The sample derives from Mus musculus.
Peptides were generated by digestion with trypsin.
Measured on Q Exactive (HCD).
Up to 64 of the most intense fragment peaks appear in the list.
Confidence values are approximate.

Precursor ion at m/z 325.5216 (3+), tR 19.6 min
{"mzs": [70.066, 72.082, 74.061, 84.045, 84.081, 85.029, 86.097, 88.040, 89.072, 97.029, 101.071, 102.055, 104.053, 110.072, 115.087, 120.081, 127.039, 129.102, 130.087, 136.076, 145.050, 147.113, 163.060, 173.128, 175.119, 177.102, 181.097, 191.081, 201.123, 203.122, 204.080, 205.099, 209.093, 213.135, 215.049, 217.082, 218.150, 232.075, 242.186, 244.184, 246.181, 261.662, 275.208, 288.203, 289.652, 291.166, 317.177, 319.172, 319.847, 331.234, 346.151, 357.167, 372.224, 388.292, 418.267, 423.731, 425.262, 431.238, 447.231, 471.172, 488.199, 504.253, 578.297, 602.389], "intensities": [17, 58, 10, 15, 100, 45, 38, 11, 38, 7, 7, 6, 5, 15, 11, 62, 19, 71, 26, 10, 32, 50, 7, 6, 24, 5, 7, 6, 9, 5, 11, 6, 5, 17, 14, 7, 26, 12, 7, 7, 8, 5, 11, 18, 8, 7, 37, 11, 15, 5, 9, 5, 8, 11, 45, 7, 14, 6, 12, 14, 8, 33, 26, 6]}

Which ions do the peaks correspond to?
y1	147.113
y1 2+	74.061
y2	275.208
y3	388.292
y4 2+	244.184
y5	602.389
y7 2+	423.731
b4	488.199
y1-H2O	129.102
y1-NH3	130.087
b4-NH3	471.172
p-NH3 3+	319.847
immonium V	72.082
immonium E-H2O	84.045
immonium K-NH3	84.081
immonium L/I	86.097
immonium D	88.040
immonium E	102.055

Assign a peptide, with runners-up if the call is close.
KDEDVLKK
Estimated probability: 0.99

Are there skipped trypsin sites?
After K1 and K7; 2 in total.